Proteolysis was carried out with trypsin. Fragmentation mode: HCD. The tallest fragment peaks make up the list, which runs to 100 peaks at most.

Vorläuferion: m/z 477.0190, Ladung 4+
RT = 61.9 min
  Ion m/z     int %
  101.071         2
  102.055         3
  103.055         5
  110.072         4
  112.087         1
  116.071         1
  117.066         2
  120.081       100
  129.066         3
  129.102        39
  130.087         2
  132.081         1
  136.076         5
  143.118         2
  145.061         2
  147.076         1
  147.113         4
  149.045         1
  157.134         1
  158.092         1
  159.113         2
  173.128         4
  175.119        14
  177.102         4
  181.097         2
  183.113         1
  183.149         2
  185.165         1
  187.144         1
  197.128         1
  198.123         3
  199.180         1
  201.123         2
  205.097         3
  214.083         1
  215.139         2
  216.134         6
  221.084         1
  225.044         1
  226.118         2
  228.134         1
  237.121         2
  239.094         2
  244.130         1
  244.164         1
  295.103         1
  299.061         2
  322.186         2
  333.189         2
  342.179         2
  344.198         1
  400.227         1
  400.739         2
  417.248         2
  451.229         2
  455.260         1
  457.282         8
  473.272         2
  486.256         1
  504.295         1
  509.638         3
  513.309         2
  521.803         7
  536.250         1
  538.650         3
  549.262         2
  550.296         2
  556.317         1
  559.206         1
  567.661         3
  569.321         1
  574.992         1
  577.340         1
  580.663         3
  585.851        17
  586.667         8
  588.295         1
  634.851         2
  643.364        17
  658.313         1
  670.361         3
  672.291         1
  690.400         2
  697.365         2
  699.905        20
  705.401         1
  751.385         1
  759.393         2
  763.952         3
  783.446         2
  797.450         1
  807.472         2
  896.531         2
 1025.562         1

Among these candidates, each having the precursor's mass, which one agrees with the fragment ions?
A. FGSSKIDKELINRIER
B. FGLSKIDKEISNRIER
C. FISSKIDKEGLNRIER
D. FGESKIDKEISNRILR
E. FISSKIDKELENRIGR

FGSSKIDKELINRIER, labeled A.

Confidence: 99%
Ions assigned: immonium E (102.055), immonium R-NH3 (112.087), int. GS-CO (117.066), immonium F (120.081), int. GS (145.061), y1-NH3 (158.092), y1 (175.119), a2 (177.102), int. SK-H2O (198.123), b2 (205.097), int. SK (216.134), int. IN (228.134), int. DK (244.130), y5^2 (344.198), y6^2 (400.739), y3 (417.248), y7^2 (457.282), int. IDKE (486.256), y12^3 (509.638), y8^2 (521.803), y13^3 (538.650), y4-NH3 (556.317), y14^3 (567.661), y9-NH3^2 (577.340), y9^2 (585.851), y15^3 (586.667), y10-NH3^2 (634.851), y10^2 (643.364), y5-NH3 (670.361), y11^2 (699.905), y12^2 (763.952), y6-NH3 (783.446), y13^2 (807.472), y7-NH3 (896.531)